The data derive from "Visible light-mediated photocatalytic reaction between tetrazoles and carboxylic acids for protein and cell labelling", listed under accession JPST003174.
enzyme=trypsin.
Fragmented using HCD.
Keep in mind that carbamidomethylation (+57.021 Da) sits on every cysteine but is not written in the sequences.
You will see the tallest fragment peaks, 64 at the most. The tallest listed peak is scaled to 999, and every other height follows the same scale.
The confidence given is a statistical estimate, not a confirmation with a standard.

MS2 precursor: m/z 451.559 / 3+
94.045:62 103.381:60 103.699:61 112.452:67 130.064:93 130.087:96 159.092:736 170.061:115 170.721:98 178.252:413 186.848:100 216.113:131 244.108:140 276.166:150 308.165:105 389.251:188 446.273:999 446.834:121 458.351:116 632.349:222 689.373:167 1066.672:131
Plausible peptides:
#1 TTCVTTGWGLTR [90%]
Ion assignments: {"y2": 276.166, "y3": 389.251, "y4": 446.273, "y5": 632.349, "y6": 689.373, "y5-NH3^2": 308.165, "int(GW-CO)": 216.113, "int(GW)": 244.108, "imm. W": 159.092}